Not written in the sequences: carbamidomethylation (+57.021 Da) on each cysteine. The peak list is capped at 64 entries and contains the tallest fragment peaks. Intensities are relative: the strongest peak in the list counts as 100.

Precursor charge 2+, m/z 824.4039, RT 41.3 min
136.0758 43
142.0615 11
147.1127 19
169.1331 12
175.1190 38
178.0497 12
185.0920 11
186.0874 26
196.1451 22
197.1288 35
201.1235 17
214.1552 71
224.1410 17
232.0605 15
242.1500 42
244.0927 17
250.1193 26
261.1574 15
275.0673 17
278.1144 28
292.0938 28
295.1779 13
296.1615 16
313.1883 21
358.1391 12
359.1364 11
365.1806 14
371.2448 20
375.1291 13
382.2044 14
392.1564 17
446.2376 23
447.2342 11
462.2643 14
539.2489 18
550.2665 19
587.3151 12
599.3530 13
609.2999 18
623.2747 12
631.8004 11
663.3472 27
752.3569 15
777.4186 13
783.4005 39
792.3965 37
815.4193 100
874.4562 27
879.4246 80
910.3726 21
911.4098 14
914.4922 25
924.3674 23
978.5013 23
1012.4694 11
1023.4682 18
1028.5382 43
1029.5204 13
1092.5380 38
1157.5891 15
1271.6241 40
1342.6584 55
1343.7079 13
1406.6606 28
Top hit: QLANENVSELDM(ox)IR
Confidence in the match: 99%
Alternative assignments: n/a
Modified residues: oxidation on M12 | Molecular formula: C67H114N20O26S | Precursor error: -0.1 ppm | Bonds covered: 9 of 13 | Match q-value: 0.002 | Stretches of unproven order: Q1-L2, N4-E5, D11-I13
What each peak is:
175.12,y1
214.16,a2
224.14,b2-H2O
242.15,b2
295.18,b3-H2O
296.16,b3-NH3
313.19,b3
358.14,int(NEN)
539.25,b5-NH3
550.27,y4
599.35,y5-CH4SO
663.35,y5
752.36,b7-NH3
792.40,y6
879.42,y7
914.49,y8-CH4SO
978.50,y8
1028.54,y9-CH4SO
1092.54,y9
1157.59,y10-CH4SO
1271.62,y11-CH4SO
1342.66,y12-CH4SO
1406.66,y12

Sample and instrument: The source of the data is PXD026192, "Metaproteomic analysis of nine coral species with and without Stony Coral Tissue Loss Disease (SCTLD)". Recorded for this sample: organism: Pseudodiploria clivosa; material: coral nubbin (tissue with skeleton). Proteins were digested with trypsin. Source instrument: Orbitrap Fusion Lumos.